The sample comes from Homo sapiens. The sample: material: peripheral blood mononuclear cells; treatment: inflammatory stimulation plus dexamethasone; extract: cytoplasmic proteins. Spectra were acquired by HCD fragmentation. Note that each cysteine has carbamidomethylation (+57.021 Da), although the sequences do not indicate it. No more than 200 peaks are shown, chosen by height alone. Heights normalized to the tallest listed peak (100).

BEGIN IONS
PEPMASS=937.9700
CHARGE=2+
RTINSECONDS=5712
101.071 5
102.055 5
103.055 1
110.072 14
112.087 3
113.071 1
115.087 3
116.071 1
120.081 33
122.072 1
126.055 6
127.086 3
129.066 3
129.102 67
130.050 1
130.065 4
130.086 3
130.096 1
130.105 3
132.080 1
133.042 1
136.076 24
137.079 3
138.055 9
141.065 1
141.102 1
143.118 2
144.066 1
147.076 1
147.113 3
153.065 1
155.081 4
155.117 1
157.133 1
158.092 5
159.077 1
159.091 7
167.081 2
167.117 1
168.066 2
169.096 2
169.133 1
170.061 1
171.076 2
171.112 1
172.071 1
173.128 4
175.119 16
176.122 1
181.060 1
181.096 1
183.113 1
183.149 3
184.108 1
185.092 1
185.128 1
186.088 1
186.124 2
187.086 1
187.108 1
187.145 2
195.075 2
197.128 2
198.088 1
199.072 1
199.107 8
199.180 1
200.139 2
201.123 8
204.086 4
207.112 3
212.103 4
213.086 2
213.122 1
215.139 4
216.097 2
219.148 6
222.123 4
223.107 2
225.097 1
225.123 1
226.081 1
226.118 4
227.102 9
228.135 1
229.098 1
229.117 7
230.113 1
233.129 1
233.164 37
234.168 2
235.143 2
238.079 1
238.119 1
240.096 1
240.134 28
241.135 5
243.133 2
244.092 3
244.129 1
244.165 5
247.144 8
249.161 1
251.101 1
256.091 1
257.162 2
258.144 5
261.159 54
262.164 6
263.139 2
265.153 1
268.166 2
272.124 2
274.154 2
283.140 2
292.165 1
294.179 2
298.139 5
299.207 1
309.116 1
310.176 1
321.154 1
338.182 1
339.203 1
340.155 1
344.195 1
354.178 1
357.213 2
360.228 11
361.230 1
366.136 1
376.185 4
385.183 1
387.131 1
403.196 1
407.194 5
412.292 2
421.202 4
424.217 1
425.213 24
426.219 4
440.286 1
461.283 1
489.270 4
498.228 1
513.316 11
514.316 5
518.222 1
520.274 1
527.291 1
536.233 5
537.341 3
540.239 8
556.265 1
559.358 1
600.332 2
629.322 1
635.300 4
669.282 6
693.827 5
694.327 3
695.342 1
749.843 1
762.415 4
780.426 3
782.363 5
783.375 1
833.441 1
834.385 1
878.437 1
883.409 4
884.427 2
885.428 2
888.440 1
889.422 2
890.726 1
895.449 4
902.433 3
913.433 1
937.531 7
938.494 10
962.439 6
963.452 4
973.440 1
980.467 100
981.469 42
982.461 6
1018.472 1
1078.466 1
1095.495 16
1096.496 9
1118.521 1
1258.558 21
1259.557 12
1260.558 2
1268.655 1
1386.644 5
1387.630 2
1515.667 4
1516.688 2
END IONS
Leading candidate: IFVEKYDPTIEDSYR (90%)
Modifications: none | Calculated mass: 1873.9098 Da | Mass error: +8.3 ppm | Intensity explained: 61% | Cleavages seen: 13 of 14 | Residues the ladder does not order: I1-F2
Annotated peaks:
- E immonium, 102.055
- R-NH3 immonium, 112.087
- F immonium, 120.081
- Y immonium, 136.076
- Y immonium iso1, 137.079
- y1-NH3, 158.092
- PT-CO internal, 171.112
- y1, 175.119
- y1 iso1, 176.122
- PT-H2O internal, 181.096
- DP-CO internal, 185.092
- TI-CO internal, 187.145
- TI-H2O internal, 197.128
- PT internal, 199.107
- VE-CO internal, 201.123
- DP internal, 213.086
- TI internal, 215.139
- FV-CO internal, 219.148
- SY-CO internal, 223.107
- IE-H2O internal, 225.123
- VE internal, 229.117
- a2, 233.164
- a2 iso1, 234.168
- EK-H2O internal, 240.134
- EK-H2O internal iso1, 241.135
- IE internal, 243.133
- FV internal, 247.144
- SY internal, 251.101
- EK internal, 258.144
- b2, 261.159
- b2 iso1, 262.164
- KY internal, 292.165
- y2-NH3, 321.154
- y2, 338.182
- VEK-H2O internal, 339.203
- VEK internal, 357.213
- b3, 360.228
- b3 iso1, 361.230
- FVE internal, 376.185
- KYD internal, 407.194
- y3, 425.213
- y3 iso1, 426.219
- b4, 489.270
- VEKY internal, 520.274
- EKYD internal, 536.233
- y4, 540.239
- b5-NH3, 600.332
- y5, 669.282
- y11(2+), 693.827
- y11(2+) iso1, 694.327
- y12-NH3(2+), 749.843
- b6-H2O, 762.415
- b6, 780.426
- y6, 782.363
- b7-NH3, 878.437
- y7, 883.409
- b7, 895.449
- y8, 980.467
- y8 iso1, 981.469
- y9-NH3, 1078.466
- y9, 1095.495
- y9 iso1, 1096.496
- y10, 1258.558
- y10 iso1, 1259.557
- y10 iso2, 1260.558
- y11, 1386.644